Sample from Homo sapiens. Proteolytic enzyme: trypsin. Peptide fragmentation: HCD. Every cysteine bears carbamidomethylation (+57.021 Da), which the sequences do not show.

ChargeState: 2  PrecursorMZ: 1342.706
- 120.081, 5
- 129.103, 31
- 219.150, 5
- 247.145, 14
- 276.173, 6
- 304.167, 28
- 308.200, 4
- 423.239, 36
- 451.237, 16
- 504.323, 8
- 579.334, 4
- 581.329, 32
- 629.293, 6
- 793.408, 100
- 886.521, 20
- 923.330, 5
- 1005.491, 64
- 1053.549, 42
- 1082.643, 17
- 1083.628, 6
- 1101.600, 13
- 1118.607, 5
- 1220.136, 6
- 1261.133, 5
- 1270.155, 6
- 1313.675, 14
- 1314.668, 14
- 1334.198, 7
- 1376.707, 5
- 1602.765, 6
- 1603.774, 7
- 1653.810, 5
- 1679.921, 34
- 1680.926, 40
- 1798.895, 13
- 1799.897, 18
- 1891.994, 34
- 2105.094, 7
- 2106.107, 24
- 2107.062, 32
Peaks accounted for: 581.329 y5, 793.408 y7, 1005.491 y9, 1602.765 y14, 1798.895 y16, 2106.107 y19, 1053.549 y19 2+, 247.145 b2, 304.167 b3, 451.237 b4, 579.334 b5, 886.521 b8, 1082.643 b10, 1679.921 b15, 1891.994 b17, 1220.136 b22 2+, 129.103 y1-H2O, 1261.133 b23-NH3 2+, 219.150 a2, 276.173 a3, 423.239 a4, 1334.198 p-NH3 2+, 308.200 PPI internal, 504.323 PPIPV internal, 120.081 imm. F, 1603.774 y14 isotope, 1680.926 b15 isotope, 1799.897 y16 isotope
Interpretation: VFGFKPPIPVPEQKDPDPDFSTVK, 90%
Modified residues: none
Formula: C127H190N28O36
Calculated monoisotopic mass: 2683.3898 Da
Matched intensity: 84%
Bond coverage: 10 of 23
Protein match: Glucose 1,6-bisphosphate synthase (PGM2L1, Q6PCE3)
Neutral mass: 2683.397 Da
Residues the ladder does not order: V1-F2, P6-I8, P9-V10, P11-D15, P16-D17, P18-D19, F20-T22, V23-K24